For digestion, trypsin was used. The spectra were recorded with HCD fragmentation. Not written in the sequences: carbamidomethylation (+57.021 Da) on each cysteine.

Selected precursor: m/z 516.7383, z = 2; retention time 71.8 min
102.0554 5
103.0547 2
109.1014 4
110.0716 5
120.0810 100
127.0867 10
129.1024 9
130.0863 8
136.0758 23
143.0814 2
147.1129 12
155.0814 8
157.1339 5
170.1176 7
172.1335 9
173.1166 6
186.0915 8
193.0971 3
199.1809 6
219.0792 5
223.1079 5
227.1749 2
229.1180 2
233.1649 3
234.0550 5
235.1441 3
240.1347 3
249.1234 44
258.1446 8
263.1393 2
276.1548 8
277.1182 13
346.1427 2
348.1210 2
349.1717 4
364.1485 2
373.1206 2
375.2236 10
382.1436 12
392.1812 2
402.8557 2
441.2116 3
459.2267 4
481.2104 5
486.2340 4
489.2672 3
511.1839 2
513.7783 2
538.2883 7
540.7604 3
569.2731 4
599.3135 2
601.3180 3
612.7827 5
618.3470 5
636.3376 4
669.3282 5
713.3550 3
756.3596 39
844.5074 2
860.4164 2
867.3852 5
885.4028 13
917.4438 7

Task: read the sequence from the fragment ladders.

The precursor at m/z 516.7383 with charge 2+ has a neutral mass of 1031.462 Da.

Reading from the C-terminal end, the y series starts at water plus a proton (19.018):
y1 147.1129: +128.0951 = K
y2 276.1548: +129.0419 = E
y3 375.2236: +99.0688 = V
y4 538.2883: +163.0647 = Y
y5 669.3282: +131.0399 = M
y6 756.3596: +87.0314 = S
y7 885.4028: +129.0432 = E
Delta (MH+ - last y): 147.07 = F

b ions, from the N-terminus, starting at a proton (1.007):
b2 277.1182: +276.1109 = possibly E + F (order not shown)
b3 364.1485: +87.0303 = S

matched_peptide = FESMYVEK; calculated_mass = 1031.463 Da.

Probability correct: 99%
Ions assigned:
- 147.1129: y1
- 276.1548: y2
- 375.2236: y3
- 538.2883: y4
- 669.3282: y5
- 756.3596: y6
- 885.4028: y7
- 277.1182: b2
- 364.1485: b3
- 129.1024: y1-H2O
- 130.0863: y1-NH3
- 258.1446: y2-H2O
- 867.3852: y7-H2O
- 346.1427: b3-H2O
- 249.1234: a2
- 219.0792: int. SM
- 229.1180: int. VE
- 235.1441: int. YV-CO
- 263.1393: int. YV
- 348.1210: int. ESM
- 382.1436: int. SMY
- 392.1812: int. YVE
- 481.2104: int. SMYV
- 511.1839: int. ESMY
- 102.0554: Imm-E
- 120.0810: Imm-F
- 136.0758: Imm-Y